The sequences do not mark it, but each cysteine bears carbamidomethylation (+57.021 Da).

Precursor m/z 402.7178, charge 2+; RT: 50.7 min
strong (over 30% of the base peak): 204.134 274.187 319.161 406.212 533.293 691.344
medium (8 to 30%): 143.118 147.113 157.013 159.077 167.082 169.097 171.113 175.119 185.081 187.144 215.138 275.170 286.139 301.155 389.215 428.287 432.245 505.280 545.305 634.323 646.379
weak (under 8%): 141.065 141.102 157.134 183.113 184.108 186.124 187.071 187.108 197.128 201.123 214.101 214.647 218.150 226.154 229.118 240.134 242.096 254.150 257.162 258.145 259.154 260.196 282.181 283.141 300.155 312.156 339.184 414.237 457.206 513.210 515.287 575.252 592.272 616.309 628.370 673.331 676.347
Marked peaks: y1+ +K 147.113, y2+ +A 218.150, y3+ +G 275.170, y4+ +M 406.212, y5+ +V 505.280, y6+ +E 634.323, y7+ +G 691.344, b2+ +LG 171.113, b3+ +E 300.155, y2-NH3+ 201.123, y3-H2O+ 257.162, y3-NH3+ 258.145, y6-H2O+ 616.309, y7-H2O+ 673.331, a2+ 143.118, int(GEV) 286.139
Leading candidate: LGEVMGAK, probability 99%
PTMs: none | Bonds covered: 7 of 7 | Precursor neutral mass: 803.421 Da

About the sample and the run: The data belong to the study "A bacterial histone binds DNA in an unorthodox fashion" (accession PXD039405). Peptides were generated by digestion with trypsin. MS/MS fragmentation: HCD.